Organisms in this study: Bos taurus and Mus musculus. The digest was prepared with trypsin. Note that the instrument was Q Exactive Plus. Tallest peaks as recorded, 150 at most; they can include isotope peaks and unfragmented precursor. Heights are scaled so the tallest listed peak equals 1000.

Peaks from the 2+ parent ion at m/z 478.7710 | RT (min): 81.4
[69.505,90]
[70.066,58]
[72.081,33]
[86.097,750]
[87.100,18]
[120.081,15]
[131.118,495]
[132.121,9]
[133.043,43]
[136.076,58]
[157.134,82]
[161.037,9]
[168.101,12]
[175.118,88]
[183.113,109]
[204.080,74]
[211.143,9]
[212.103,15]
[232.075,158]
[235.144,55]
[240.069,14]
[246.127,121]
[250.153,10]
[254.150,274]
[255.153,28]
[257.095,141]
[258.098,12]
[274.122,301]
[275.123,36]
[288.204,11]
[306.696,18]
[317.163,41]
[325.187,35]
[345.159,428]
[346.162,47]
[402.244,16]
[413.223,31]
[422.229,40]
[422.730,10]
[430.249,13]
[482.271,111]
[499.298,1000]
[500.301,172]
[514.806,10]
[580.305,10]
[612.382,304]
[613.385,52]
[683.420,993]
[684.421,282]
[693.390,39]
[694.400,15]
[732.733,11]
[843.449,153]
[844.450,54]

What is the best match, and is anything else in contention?
LC[Carbamidomethyl]AIPNLR (confident)

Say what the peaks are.
70.07	imm. P
86.10	imm. L/I
87.10	imm. L/I isotope
133.04	imm. C(cam)
175.12	y1+
204.08	int C[Carbamidomethyl]A-CO
211.14	int IP
212.10	int PN
232.08	int C[Carbamidomethyl]A
246.13	a2+
250.15	y4++
274.12	b2+
275.12	b2+ isotope
288.20	y2+
306.70	y5++
317.16	a3+
325.19	int IPN
345.16	b3+
346.16	b3+ isotope
402.24	y3+
422.23	y7++
422.73	y7++ isotope
482.27	y4-NH3+
499.30	y4+
500.30	y4+ isotope
612.38	y5+
613.39	y5+ isotope
683.42	y6+
684.42	y6+ isotope
843.45	y7+
844.45	y7+ isotope

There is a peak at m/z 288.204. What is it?
m/z 288.204 represents y2+, namely the last 2 residues (LR), charge 1+.